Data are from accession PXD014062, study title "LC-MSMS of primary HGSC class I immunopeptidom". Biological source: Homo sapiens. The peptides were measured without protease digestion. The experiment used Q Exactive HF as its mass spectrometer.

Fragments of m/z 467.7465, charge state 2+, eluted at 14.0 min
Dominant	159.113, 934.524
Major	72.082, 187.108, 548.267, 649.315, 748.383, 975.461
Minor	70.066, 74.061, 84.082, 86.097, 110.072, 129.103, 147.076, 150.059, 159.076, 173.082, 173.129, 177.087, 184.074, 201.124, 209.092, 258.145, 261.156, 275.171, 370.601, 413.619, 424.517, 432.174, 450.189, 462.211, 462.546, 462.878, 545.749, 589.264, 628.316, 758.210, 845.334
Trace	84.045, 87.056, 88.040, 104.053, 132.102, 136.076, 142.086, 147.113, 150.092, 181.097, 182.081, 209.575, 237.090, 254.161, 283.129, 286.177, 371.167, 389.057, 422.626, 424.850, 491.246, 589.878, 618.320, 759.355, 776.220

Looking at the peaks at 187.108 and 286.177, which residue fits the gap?
A gap of 99.069 fits valine (V), residue mass 99.068.

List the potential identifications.
SVVTGSEQK
Estimated confidence: near certain

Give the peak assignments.
72.08 = imm V, 74.06 = imm T, 84.05 = imm E-H2O, 84.08 = imm K-NH3, 129.10 = y(1)-H2O, 147.11 = y(1), 159.11 = a(2), 187.11 = b(2), 258.15 = y(2)-NH3, 275.17 = y(2), 286.18 = b(3), 491.25 = y(4), 548.27 = y(5), 649.32 = y(6), 748.38 = y(7)

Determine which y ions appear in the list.
y1, y2, y4, y5, y6 and y7.

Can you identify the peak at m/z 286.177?
The annotation at m/z 286.177 is b(3), which stands for the first 3 residues (SVV), charge 1+.

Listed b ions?
b2 and b3.

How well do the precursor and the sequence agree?
The calculated m/z comes out at 467.7456, for an error of +1.8 ppm.